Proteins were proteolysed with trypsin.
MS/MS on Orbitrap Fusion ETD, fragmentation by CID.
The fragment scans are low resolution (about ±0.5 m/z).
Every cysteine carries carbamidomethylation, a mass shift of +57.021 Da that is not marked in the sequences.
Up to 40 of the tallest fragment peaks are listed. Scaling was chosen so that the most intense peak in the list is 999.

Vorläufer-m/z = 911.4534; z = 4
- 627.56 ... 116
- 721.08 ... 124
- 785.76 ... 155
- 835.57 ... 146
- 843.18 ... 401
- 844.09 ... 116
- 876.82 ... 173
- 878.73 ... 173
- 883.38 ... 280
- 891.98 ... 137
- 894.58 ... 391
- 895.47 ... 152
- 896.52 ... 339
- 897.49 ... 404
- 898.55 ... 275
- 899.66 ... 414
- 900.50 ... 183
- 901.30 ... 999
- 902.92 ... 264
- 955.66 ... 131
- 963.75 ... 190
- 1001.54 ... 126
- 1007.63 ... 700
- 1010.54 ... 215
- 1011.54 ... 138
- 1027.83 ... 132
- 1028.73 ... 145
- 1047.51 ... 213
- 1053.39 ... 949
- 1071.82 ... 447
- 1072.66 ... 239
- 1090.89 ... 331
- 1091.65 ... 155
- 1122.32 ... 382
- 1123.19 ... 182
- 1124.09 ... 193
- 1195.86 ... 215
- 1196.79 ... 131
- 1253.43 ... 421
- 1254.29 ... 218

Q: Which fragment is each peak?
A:
- 835.57: y7
- 721.08: y12++
- 843.18: y14++
- 899.66: y15++
- 963.75: y16++
- 1071.82: y18++
- 1122.32: y19++
- 1195.86: y20++
- 1253.43: y21++
- 878.73: y22+++
- 1090.89: y28+++
- 897.49: b8
- 1010.54: b9
- 627.56: b11++
- 898.55: b8 isotope
- 1011.54: b9 isotope

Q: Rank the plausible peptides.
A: (+43.01)-ACVIHGTDLKDFTSEQIDEILQNHTEIVFAR, 0.85

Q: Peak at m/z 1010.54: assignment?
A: At m/z 1010.54: b9, corresponding to the first 9 residues (ACVIHGTDL), charge 1+.

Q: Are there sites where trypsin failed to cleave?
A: No cut occurred after K10, so the count is 1.

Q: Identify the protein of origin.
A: Sodium/potassium-transporting ATPase subunit alpha-3 (Atp1a3, Q6PIC6), residues 652 to 682.

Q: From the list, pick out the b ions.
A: b8, b9 and b11.